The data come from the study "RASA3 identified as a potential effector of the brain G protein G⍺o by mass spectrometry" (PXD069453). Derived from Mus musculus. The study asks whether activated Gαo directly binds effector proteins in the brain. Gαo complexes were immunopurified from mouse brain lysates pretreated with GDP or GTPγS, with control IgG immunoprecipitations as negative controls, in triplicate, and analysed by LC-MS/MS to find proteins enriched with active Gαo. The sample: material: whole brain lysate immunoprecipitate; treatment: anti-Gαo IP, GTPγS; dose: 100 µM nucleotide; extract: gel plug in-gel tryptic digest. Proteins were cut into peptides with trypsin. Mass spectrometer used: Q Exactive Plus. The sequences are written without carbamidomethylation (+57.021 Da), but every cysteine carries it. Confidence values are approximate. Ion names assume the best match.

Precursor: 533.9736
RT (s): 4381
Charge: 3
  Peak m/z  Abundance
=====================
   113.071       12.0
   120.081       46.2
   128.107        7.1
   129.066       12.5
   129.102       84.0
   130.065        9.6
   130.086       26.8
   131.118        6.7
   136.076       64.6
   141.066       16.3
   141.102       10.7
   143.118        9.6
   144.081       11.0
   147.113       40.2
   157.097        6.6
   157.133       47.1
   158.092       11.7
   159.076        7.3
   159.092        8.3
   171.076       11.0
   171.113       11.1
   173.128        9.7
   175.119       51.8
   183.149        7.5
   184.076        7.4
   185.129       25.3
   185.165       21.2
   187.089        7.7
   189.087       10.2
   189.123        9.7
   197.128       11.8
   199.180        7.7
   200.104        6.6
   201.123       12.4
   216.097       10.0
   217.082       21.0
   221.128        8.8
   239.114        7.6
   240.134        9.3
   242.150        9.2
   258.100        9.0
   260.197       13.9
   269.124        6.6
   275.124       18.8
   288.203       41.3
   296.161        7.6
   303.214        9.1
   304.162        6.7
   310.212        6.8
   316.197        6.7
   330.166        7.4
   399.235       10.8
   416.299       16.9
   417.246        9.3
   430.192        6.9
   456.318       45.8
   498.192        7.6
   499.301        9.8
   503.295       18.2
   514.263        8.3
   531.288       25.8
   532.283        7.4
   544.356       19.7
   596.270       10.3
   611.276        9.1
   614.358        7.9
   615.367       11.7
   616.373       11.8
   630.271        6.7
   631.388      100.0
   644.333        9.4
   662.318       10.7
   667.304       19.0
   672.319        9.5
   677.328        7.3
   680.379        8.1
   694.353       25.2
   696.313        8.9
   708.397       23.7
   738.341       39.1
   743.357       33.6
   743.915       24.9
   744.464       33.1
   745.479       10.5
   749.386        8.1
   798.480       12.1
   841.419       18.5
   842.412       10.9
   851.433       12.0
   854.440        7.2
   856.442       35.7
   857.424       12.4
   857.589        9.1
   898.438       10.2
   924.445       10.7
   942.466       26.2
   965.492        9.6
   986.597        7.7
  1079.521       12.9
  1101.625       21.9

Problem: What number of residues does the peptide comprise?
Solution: 14 residues.

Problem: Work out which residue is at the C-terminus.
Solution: Lysine [K].

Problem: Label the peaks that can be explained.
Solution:
147.113  y1+ +K
303.214  y2+ +R
416.299  y3+ +I
544.356  y4+ +Q
631.388  y5+ +S
316.197  y5++
986.597  y8+ +ELL
1101.625  y9+ +D
615.367  y10++ +K
708.397  y12++ +GE
743.915  y13++ +A
185.129  b2+ +LA
242.150  b3+ +G
743.357  b7+
856.442  b8+ +L
129.102  y1-H2O+
130.086  y1-NH3+
614.358  y5-NH3+
157.133  a2+
430.192  int(GEKD)

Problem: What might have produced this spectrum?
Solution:
1. LAGEKDELLSQIRK 99%

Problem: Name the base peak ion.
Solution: m/z 631.388 is assigned as y5+, that is, the last 5 residues (SQIRK), charge 1+.

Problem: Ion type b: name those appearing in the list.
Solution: b2, b3, b7 and b8.